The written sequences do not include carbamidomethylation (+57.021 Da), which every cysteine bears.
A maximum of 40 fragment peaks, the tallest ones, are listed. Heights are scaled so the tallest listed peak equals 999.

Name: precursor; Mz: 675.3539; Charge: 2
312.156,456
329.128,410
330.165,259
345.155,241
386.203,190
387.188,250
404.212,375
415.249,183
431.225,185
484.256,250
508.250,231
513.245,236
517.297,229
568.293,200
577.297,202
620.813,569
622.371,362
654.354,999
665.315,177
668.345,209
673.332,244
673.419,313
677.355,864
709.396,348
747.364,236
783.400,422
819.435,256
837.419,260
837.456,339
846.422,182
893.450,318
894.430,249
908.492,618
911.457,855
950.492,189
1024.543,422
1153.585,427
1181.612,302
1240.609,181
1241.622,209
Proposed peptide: PACLAQSPQLHK (0.99)
Mods: only the fixed ones | Formula: C58H96N18O17S | Calculated mass: 1348.6922 Da | Intensity explained: 23% | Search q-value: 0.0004 | Cleavage: one end was not made by the enzyme | Order taken from the database: P1-A2, P8-K12
Peak identities: {"908.492": "y8", "329.128": "b3", "622.371": "y5", "709.396": "y6", "837.456": "y7", "1181.612": "y10", "819.435": "y7-H2O", "345.155": "int ACL", "513.245": "b5"}

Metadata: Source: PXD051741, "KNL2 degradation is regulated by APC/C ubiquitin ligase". The sample material stems from Arabidopsis thaliana. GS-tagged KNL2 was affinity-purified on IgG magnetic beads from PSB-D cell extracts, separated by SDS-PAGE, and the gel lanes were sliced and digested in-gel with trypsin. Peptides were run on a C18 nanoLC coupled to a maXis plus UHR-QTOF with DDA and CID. Sample conditions: extract: IgG bead affinity purification, in-gel tryptic digest. The peptides result from digestion with trypsin. Source instrument: maXis.